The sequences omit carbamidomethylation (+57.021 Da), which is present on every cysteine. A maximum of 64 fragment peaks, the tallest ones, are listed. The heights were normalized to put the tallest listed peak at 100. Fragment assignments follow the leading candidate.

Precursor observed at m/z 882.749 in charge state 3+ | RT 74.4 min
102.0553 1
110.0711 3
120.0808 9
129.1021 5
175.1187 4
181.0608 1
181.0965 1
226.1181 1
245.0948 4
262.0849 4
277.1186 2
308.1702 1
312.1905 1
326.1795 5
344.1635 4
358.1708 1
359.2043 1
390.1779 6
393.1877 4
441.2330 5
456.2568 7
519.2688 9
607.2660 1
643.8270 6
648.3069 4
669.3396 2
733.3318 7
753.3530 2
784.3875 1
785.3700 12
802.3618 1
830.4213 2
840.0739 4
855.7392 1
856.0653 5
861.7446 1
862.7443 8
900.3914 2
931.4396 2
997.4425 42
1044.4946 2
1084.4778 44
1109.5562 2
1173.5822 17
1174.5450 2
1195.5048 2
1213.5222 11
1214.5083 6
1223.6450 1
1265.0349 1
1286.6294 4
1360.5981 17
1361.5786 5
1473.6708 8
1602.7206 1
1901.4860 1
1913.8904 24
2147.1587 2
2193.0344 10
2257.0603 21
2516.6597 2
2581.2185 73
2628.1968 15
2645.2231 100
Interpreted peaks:
| m/z | ion |
|---|---|
| 102.0553 | Imm-E |
| 110.0711 | Imm-H |
| 120.0808 | Imm-F |
| 175.1187 | y1 |
| 226.1181 | b2-NH3 |
| 245.0948 | internal M(+15.99)P |
| 262.0849 | internal NM(+15.99) |
| 277.1186 | internal FE |
| 312.1905 | internal PTL |
| 326.1795 | b3-CH4SO |
| 344.1635 | internal PM(+15.99)V |
| 358.1708 | b6-H2O 2+ |
| 390.1779 | b3 |
| 393.1877 | y6 2+ |
| 441.2330 | internal PTLE |
| 519.2688 | y4 |
| 607.2660 | y10 2+ |
| 643.8270 | b11 2+ |
| 648.3069 | y5 |
| 669.3396 | b6-CH4SO |
| 733.3318 | b6 |
| 785.3700 | y6 |
| 900.3914 | y7 |
| 931.4396 | b8 |
| 997.4425 | y8 |
| 1084.4778 | y9 |
| 1173.5822 | b10 |
| 1195.5048 | y10-H2O |
| 1213.5222 | y10 |
| 1286.6294 | b11 |
| 1360.5981 | y11 |
| 1473.6708 | y12 |
| 1602.7206 | y13 |
| 1913.8904 | y16 |
| 2257.0603 | y19 |
What it could be:
- KNM(+15.99)PM(+15.99)VPTLELFESPDHEGWTR	very high
Mods: oxidation on M3 and oxidation on M5; Theoretical neutral mass: 2645.2254 Da; Backbone bonds with an ion: 14 of 21; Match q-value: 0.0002; Species: Drosophila melanogaster; Measured neutral mass: 2645.225 Da

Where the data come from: Species sampled: Drosophila melanogaster. Proteomic analysis of sperm isolated from seminal vesicles of Drosophila melanogaster males to expand the sperm proteome. Sperm came from 7-day-old virgin and mated males, about 300 males pooled per replicate, with two biological replicates per condition planned. The sample: strain: w1118; material: sperm from seminal vesicles; time: 7 days old; medium: cornmeal medium. Protease: trypsin. Recorded on Q Exactive.